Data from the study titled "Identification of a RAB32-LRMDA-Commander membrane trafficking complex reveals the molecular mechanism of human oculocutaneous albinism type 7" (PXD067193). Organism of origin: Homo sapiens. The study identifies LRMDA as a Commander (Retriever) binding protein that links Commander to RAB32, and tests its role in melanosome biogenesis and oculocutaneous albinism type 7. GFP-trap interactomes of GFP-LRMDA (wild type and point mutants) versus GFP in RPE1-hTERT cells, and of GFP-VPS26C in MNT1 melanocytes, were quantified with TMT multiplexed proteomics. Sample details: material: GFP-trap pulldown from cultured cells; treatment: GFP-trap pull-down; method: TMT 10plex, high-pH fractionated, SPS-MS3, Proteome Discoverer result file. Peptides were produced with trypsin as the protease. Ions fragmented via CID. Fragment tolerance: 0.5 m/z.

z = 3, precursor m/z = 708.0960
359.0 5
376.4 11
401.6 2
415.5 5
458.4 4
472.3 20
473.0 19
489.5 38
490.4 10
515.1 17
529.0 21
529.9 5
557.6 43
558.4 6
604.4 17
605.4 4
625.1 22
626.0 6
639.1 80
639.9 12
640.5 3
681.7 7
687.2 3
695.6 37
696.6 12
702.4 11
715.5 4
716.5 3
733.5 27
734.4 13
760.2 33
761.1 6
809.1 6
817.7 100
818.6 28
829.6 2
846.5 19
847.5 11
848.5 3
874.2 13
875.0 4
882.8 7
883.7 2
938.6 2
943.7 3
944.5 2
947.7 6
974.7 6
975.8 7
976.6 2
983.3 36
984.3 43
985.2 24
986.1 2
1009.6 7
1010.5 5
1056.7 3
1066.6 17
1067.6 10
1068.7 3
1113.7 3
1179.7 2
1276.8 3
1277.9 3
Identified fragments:
  376.4 y1 +K[TMT6plex]
  489.5 y2 +L
  604.4 y3 +D
  733.5 y4 +E
  846.5 y5 +I
  1009.6 y6 +Y
  1066.6 y7 +G
  1179.7 y8 +I
  882.8 y11++ +K[TMT6plex]LN
  829.6 b3 +[TMT6plex]-EK[TMT6plex]L
  943.7 b4 +N
  1056.7 b5 +I
  529.0 b5++
  1113.7 b6 +G
  557.6 b6++
  1276.8 b7 +Y
  639.1 b7++
  695.6 b8++ +I
  760.2 b9++ +E
  817.7 b10++ +D
  874.2 b11++ +L
  715.5 y4-H2O
  472.3 b4++ or y2-NH3
  702.4 precursor-H2O+++
  490.4 y2 iso1
  605.4 y3 iso1
  734.4 y4 iso1
  847.5 y5 iso1
  944.5 b4 iso1
  1010.5 y6 iso1
  1067.6 y7 iso1
  1277.9 b7 iso1
Hits:
* [TMT6plex]-EK[TMT6plex]LNIGYIEDLK[TMT6plex], high
Elemental formula: C89[13C]12H167N18[15N]3O27 | Precursor error: +0.4 ppm | Explained intensity: 65% | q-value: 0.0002 | Species: Homo sapiens | Precursor neutral mass: 2121.266 Da | Residues whose order the peaks leave open: K2-L3